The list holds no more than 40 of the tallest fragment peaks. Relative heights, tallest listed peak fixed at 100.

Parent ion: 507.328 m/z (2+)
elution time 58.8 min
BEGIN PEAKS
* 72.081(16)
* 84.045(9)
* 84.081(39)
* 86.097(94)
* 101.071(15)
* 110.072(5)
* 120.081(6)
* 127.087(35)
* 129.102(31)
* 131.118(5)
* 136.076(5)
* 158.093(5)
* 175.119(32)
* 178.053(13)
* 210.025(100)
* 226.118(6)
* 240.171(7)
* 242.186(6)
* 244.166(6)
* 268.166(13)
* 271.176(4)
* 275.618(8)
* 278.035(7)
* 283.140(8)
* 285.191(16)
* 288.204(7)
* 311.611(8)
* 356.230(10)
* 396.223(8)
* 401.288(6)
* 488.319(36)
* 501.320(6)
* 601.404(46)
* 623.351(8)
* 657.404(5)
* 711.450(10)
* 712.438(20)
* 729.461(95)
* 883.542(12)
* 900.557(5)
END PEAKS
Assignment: LK[Carbamyl]QLSLLR
Confidence: 90%
Intensity explained: 57%
Observed mass: 1012.641 Da
Stretches of unproven order: none
Marked peaks: 175.119: y1, 288.204: y2, 401.288: y3, 488.319: y4, 601.404: y5, 729.461: y6, 900.557: y7, 285.191: b2, 158.093: y1-NH3, 271.176: y2-NH3, 711.450: y6-H2O, 712.438: y6-NH3, 356.230: y6-H2O++, 883.542: y7-NH3, 268.166: b2-NH3, 396.223: b3-NH3, 84.045: imm(Q-NH3), 86.097: imm(L/I), 101.071: imm(Q)

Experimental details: Source species: Dreissena polymorpha. Peptides were generated by digestion with trypsin. Instrument | Q Exactive.